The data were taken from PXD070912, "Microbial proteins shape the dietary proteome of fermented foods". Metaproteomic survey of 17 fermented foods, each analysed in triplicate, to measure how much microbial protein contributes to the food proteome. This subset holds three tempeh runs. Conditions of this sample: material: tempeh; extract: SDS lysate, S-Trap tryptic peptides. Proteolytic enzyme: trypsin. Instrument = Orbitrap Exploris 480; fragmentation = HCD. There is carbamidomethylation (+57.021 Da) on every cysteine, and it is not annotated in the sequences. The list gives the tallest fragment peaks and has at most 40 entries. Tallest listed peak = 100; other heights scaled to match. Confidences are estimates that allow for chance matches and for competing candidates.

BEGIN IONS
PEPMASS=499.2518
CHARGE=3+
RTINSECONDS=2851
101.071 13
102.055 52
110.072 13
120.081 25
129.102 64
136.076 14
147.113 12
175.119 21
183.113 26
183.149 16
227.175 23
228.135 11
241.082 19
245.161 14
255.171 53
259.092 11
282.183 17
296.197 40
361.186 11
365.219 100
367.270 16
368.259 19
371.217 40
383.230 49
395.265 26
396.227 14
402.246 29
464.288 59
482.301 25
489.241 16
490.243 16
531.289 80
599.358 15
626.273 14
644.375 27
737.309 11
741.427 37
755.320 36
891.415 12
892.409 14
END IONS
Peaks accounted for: 175.12: y(1) +R, 402.25: y(3) +VQ, 531.29: y(4) +E, 644.38: y(5) +L, 741.43: y(6) +P, 371.22: y(6)^2, 626.27: b(5), 755.32: b(6) +E, 737.31: b(6)-H2O, 101.07: imm Q, 102.06: imm E
Sequence: [-17.0265]-QKQEEEPLEVQR
Probability correct: 99%
Modifications: cyclisation to pyroglutamate on the N-terminus
Explained intensity: 32%
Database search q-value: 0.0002
Order taken from the database: Q1-E5, V10-Q11